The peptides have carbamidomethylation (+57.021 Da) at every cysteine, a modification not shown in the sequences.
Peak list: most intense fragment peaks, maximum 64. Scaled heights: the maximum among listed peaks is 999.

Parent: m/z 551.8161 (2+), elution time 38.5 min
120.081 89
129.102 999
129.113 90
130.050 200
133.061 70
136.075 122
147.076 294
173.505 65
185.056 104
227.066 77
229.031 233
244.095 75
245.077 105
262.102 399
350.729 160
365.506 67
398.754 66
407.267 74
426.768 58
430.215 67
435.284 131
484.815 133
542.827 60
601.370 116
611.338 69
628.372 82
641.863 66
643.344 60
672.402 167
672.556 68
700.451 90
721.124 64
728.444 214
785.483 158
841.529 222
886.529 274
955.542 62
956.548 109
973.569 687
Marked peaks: y1-NH3 (130.050) | y1 (147.076) | y2-H2O (244.095) | y2-NH3 (245.077) | y2 (262.102) | a6 (700.451) | b6 (728.444) | b7 (841.529) | b8 (956.548)
Putative peptide: KVKSWVIDQ (very likely, 90%)
Modified residues: none; Mass error: -0.5 ppm; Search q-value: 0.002; Protein match: Obg-like ATPase 1 (OLA1, Q9NTK5); Location: 188-196; Taxon: Homo sapiens; Precursor neutral mass: 1101.618 Da; Order not fixed by the main ion series: K1-V6
Likely co-fragmented peptide: KSTLARVIVD [z=2] - y5 (601.370) | y6 (672.402) | y7 (785.483) | y8 (886.529) | y9 (973.569)

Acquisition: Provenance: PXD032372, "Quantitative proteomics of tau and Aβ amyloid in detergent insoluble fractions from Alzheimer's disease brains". Taxonomy: Homo sapiens. enzyme=Lys-N. Mass spectrometer: Orbitrap Eclipse. Fragmentation method: HCD.